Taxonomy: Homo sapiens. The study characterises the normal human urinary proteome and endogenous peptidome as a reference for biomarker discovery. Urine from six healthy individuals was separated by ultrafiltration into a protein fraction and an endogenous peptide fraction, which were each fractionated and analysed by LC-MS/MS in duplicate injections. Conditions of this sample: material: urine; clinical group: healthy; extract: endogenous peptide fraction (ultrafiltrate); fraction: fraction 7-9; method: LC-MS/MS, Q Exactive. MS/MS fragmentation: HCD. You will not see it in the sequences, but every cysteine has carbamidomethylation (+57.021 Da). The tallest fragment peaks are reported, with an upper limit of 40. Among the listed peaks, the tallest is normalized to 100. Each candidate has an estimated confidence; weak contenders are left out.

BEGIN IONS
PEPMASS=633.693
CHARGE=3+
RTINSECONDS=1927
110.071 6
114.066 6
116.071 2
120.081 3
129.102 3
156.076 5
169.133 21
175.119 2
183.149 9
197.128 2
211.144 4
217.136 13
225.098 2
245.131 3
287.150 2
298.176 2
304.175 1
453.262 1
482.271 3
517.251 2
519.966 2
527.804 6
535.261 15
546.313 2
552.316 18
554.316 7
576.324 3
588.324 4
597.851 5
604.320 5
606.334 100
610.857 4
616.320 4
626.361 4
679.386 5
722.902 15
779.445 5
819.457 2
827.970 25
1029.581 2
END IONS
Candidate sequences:
1. LMPLSHLPLRDSPPLGR, 99%
Mods: none
Calculated monoisotopic mass: 1898.0560 Da
Explained intensity: 36%
Bonds covered: 8 of 16
From protein: Transmembrane protein 178A (TMEM178A, Q8NBL3)
Residues: 59-75
Organism: Homo sapiens
Observed mass: 1898.057 Da
Residues the ladder does not order: L1-M2, P8-D11, S12-G16
Annotated peaks: 175.119 [y1 +R], 626.361 [y6], 554.316 [y10^2], 610.857 [y11^2 +L], 679.386 [y12^2 +H], 722.902 [y13^2 +S], 779.445 [y14^2 +L], 519.966 [y14^3], 827.970 [y15^2 +P], 552.316 [y15^3], 245.131 [b2 +LM], 819.457 [y15-NH3^2], 217.136 [a2], 298.176 [internal PLS], 482.271 [internal PLRD], 110.071 [immonium H]